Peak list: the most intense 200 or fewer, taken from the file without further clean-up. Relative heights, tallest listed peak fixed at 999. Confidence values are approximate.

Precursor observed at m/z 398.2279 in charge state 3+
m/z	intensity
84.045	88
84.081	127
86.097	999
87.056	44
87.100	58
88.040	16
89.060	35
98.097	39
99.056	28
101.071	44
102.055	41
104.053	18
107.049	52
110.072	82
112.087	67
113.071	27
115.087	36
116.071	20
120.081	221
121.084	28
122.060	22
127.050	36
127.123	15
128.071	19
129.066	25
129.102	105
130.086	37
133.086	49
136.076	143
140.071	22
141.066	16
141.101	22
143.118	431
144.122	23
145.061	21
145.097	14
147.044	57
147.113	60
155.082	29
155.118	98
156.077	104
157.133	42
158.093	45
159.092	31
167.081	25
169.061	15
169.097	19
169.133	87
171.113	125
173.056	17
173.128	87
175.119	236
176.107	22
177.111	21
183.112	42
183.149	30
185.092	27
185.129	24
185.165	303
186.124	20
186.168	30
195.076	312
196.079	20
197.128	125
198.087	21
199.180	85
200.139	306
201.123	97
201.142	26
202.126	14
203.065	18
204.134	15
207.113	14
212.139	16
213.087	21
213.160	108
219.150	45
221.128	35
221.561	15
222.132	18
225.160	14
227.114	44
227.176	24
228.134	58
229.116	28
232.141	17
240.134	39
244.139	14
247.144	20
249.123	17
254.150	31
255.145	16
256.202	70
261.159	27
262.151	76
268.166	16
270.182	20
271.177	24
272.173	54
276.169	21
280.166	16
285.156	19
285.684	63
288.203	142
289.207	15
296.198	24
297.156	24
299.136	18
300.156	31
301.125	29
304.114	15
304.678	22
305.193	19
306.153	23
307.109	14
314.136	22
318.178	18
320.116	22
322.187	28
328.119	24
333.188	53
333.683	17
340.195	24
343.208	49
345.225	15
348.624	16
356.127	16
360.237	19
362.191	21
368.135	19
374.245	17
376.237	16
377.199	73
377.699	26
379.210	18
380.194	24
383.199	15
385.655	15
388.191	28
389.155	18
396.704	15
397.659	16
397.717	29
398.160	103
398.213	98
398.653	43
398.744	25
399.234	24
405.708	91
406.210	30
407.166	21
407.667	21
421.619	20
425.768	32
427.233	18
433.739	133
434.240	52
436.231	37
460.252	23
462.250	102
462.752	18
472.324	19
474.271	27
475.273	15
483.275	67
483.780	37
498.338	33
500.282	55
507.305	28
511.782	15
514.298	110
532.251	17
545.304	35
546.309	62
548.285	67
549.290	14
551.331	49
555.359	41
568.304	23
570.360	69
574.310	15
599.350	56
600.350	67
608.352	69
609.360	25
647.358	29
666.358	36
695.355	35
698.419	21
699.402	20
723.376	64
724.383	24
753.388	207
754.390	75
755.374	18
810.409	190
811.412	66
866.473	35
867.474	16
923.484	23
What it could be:
* GLVLSDTFK[Carbamidomethyl]R	tentative, 50%
* [Carbamidomethyl]-GLVLSDTFKR	speculative, 20%
Observed mass: 1191.662 Da
Labelled peaks, assuming the first: 86.097: immonium L/I; 143.118: a2+; 175.119: y1+; 120.081: immonium F; 810.409: y6+; 171.113: b2+; 462.250: y7++; 405.708: y6++; 608.352: y4+; 112.087: immonium R-NH3; 811.412: y6+ M+1; 723.376: y5+; 87.100: immonium L/I M+1; 434.240: TFK[Carbamidomethyl] internal; 343.208: y2-NH3+; 158.093: y1-NH3+; 406.210: y6++ M+1; 507.305: y3+; 121.084: immonium F M+1; 609.360: y4+ M+1; 724.383: y5+ M+1; 144.122: a2+ M+1; 923.484: y7+; 304.678: y4++; 362.191: y5++; 270.182: b3+; 360.237: y2+; 462.752: y7++ M+1; 88.040: immonium D; 304.114: SDT internal; 511.782: y8++

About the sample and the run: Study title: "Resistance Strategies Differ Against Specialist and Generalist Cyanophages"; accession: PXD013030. Experimental condition: organism: Synechococcus; treatment: cyanophage infection. The protease used was trypsin. The spectra come from Q Exactive, and fragmentation was by HCD.